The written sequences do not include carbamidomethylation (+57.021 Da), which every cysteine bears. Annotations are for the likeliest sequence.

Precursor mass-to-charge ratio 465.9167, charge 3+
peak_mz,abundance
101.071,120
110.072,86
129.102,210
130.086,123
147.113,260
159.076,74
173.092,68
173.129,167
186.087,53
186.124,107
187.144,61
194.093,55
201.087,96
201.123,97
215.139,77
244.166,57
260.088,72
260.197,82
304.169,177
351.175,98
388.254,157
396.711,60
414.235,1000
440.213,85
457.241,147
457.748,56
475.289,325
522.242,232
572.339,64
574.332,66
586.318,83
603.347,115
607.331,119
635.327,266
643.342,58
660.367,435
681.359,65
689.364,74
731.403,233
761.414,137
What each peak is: 147.113 is y1; 260.197 is y2; 388.254 is y4; 475.289 is y5; 603.347 is y6; 660.367 is y7; 761.414 is y8; 351.175 is b3; 522.242 is b6; 635.327 is b7; 129.102 is y1-H2O; 130.086 is y1-NH3; 586.318 is y6-NH3; 643.342 is y7-NH3; 457.748 is y10-NH3++; 186.124 is a2; 607.331 is a7; 159.076 is int(TG); 186.087 is int(GQ); 187.144 is int(LT-CO); 215.139 is int(LT); 101.071 is imm(Q); 110.072 is imm(H)
Ranked matches:
* NVHGGGLTGQSGAIK - 0.99
Elemental formula: C58H98N20O20
Theoretical neutral mass: 1394.7266 Da
Error: +1.2 ppm
Bonds covered: 9 of 14
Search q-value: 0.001
Residues the ladder does not order: N1-H3, G12-A13

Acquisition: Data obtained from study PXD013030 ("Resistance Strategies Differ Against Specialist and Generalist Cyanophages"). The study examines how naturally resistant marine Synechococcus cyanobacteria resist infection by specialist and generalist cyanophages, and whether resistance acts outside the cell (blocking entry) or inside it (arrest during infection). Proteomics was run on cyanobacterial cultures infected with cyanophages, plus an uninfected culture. Proteolysis was carried out with trypsin. Fragment spectra were generated by HCD and measured on Q Exactive.